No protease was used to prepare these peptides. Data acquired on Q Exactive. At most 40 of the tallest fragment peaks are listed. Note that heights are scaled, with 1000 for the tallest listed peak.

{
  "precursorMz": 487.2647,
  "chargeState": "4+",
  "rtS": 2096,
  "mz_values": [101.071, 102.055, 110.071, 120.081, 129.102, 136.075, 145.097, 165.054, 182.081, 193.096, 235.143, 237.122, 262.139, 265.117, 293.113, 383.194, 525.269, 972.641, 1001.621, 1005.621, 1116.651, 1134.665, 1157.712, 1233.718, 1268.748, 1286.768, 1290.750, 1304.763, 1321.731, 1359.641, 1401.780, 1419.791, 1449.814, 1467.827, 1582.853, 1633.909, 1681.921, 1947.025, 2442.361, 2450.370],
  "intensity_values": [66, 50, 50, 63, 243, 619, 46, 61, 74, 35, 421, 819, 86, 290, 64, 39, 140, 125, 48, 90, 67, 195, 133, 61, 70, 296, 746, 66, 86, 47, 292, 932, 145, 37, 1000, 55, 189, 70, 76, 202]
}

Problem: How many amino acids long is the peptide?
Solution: The peptide has 16 residues.

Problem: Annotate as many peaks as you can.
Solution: 262.14 -> y2 +KD; 1005.62 -> y8; 1134.67 -> y9 +E; 1233.72 -> y10 +V; 1290.75 -> y11 +G; 1419.79 -> y12 +E; 1582.85 -> y13 +Y; 1681.92 -> y14 +V; 265.12 -> b2 +TY; 1116.65 -> y9-H2O; 1401.78 -> y12-H2O; 237.12 -> a2; 293.11 -> YE internal; 102.06 -> Imm-E; 120.08 -> Imm-F; 136.08 -> Imm-Y

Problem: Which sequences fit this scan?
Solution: {"TYVYEGVEAKRIFKKD": 0.99}

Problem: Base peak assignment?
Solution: What appears at m/z 1582.853 is y13, namely the last 13 residues (YEGVEAKRIFKKD), charge 1+.

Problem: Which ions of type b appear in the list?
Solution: b2.

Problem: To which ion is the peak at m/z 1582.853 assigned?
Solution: It is y13 at m/z 1582.853: the last 13 residues (YEGVEAKRIFKKD), charge 1+.

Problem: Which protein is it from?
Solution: Fatty acid-binding protein, intestinal (FABP2, P12104), residues 117 to 132.